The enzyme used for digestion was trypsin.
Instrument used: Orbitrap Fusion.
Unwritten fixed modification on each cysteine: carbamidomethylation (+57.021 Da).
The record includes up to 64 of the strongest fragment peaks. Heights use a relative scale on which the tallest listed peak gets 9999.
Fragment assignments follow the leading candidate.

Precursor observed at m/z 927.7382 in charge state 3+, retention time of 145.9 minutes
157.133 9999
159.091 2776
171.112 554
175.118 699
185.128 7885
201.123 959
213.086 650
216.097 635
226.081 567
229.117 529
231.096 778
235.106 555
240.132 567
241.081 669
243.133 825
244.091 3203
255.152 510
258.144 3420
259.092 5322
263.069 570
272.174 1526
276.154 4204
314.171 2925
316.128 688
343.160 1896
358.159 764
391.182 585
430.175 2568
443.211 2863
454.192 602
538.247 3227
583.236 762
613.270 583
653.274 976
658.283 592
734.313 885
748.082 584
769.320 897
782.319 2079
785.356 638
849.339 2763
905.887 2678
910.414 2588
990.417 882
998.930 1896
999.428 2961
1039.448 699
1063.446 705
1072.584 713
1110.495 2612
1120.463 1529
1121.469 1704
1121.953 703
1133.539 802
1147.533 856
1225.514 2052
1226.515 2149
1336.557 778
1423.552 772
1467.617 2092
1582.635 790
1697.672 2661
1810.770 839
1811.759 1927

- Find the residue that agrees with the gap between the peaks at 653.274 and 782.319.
  A difference of 129.045 is observed; it matches glutamate (E), residue mass 129.043.

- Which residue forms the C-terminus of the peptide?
  K, lysine.

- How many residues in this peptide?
  23 amino acid residues.

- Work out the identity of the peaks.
  276.15 is y2 +EK, 391.18 is y3 +D, 538.25 is y4 +F, 653.27 is y5 +D, 782.32 is y6 +E, 910.41 is y7 +K, 1039.45 is y8 +E, 1110.50 is y9 +A, 1225.51 is y10 +D, 613.27 is y10 2+, 1467.62 is y12 +NQ, 734.31 is y12 2+, 1582.64 is y13 +D, 1697.67 is y14 +D, 849.34 is y14 2+, 1810.77 is y15 +L, 905.89 is y15 2+, 998.93 is y16 2+ +W, 1063.45 is y17 2+ +E, 1120.46 is y18 2+ +N, 185.13 is b2 +AL, 314.17 is b3 +E, 443.21 is b4 +E, 785.36 is b7 +VNE, 258.14 is y2-H2O, 1336.56 is y11-NH3, 990.42 is y16-NH3 2+, 157.13 is a2, 201.12 is internal EV-CO, 216.10 is internal NE-CO, 226.08 is internal NE-H2O, 229.12 is internal EV, 231.10 is internal EE-CO, 241.08 is internal EE-H2O, 243.13 is internal LE, 244.09 is internal NE, 259.09 is internal EE, 316.13 is internal EW, 343.16 is internal EVN, 358.16 is internal EEV, 159.09 is Imm-W, 999.43 is y16 2+ M+1, 1226.52 is y10 M+1

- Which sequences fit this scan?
  ALEEVNEWLDDNQDAEKEDFDEK (prob. 99%)

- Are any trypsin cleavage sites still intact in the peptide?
  1; cleavage was missed after K17.

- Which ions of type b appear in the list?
  b2, b3, b4 and b7.